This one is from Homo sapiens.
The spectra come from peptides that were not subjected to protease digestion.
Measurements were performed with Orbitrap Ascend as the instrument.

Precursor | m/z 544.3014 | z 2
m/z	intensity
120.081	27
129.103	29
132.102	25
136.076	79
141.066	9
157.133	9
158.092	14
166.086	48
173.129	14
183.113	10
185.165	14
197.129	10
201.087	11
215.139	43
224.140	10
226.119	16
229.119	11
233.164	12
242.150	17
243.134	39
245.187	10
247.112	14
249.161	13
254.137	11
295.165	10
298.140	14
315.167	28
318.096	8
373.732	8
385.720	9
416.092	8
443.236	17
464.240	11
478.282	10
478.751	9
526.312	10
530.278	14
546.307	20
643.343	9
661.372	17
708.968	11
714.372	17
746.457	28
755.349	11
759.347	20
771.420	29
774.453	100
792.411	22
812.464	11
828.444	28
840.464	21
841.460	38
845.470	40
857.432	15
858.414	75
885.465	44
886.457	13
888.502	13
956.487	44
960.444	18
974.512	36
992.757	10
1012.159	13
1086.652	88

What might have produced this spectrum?
LEMRLQNAL
Confidence: 99%
Alternative assignments: none found

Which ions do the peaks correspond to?
885.47,b7
215.14,a2
845.47,y7
243.13,b2
974.51,y8
771.42,b6
828.44,y7-NH3
132.10,y1
443.24,b7^2
530.28,b4
478.75,b8^2

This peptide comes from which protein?
Nuclear mitotic apparatus protein 1 (NUMA1, Q14980), residues 1030 to 1038.

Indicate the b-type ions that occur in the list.
b2, b4, b6, b7 and b8.